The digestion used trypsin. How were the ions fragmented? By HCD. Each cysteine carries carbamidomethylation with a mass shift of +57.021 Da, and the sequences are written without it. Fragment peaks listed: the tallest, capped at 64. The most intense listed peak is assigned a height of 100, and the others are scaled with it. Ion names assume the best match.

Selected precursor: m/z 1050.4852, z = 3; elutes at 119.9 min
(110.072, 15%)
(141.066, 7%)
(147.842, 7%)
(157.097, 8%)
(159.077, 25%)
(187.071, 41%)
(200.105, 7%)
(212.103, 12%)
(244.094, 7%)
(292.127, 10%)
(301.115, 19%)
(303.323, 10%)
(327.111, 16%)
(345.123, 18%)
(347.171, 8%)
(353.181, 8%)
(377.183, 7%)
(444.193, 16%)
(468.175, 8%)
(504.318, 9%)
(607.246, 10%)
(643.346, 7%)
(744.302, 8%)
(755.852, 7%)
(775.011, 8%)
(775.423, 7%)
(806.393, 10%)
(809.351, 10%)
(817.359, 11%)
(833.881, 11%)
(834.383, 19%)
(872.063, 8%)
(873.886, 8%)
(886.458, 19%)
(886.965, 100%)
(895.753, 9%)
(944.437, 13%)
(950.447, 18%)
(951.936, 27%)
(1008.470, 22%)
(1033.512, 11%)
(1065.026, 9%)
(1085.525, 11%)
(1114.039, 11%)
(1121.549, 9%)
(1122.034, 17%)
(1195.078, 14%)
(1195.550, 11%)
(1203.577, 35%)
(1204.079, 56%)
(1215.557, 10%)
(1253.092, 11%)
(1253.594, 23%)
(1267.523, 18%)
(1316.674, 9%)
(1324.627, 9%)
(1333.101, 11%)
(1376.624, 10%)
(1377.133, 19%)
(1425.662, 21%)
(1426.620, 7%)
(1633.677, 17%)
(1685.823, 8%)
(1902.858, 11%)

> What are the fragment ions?
mz,ion
809.35,y7
1267.52,y12
1633.68,y15 +THQ
817.36,y15^2+
873.89,y16^2+ +I
1902.86,y18 +GV
951.94,y18^2+
1008.47,y19^2+ +I
1065.03,y20^2+ +L
1122.03,y21^2+ +N
1203.58,y22^2+ +Y
1253.09,y23^2+ +V
1333.10,y24^2+ +C
1376.62,y25^2+ +S
950.45,y26^3+ +P
187.07,b2 +GE
301.12,b3 +N
744.30,b7
347.17,y3-18
1195.08,y22-17^2+
1324.63,y24-17^2+
468.18,b5-17
159.08,a2
607.25,PSCVY internal
110.07,imm. H
1204.08,y22^2+ isotope
1253.59,y23^2+ isotope
1377.13,y25^2+ isotope

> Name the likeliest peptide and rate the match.
GENPSCVYNLIGVITHQGANSESGHYQAF
Confidence: 99%